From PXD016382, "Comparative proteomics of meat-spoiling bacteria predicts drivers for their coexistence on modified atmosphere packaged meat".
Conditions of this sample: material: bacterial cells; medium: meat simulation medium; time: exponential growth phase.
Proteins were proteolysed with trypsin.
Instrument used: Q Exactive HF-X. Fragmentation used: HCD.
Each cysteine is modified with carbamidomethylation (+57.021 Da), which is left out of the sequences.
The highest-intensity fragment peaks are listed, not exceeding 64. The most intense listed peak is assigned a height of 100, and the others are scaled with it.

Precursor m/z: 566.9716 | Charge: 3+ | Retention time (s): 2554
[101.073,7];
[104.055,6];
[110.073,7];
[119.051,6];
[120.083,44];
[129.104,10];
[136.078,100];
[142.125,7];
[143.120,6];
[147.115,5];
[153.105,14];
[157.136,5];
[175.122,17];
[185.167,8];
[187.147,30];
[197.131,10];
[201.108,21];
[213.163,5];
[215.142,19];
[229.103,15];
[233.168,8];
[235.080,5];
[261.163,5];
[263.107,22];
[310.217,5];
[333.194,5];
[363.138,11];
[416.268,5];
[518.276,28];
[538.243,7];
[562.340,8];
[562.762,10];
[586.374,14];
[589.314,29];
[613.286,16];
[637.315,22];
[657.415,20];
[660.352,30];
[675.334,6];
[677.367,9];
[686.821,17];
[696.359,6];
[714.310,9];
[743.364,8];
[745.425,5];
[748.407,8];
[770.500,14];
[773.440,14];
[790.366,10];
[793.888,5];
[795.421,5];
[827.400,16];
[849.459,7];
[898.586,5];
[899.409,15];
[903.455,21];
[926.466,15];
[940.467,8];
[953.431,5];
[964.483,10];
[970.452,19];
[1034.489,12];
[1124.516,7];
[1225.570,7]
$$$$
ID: MPNHYAIVLAAGQGTR, secure, 99%
Molecular formula: C74H119N23O21S; Calculated monoisotopic mass: 1697.8672 Da; Cleavages seen: 9 of 15; Protein match: Bifunctional protein GlmU (glmU, A0A1D2LGS4); Taxon: Brochothrix thermosphacta; Precursor neutral mass: 1697.893 Da; Order not shown by the fragments: M1-P2, N3-A6, G12-Q13, G14-T15
Fragment matches:
immonium Q: 101.073
immonium M: 104.055
immonium H: 110.073
immonium Y: 136.078
y1: 175.122
a2: 201.108
b2: 229.103
y3: 333.194
y5: 518.276
y6: 589.314
y7: 660.352
int(PNHYAI): 696.359
b6: 714.310
y8: 773.440
b7: 827.400
b8: 926.466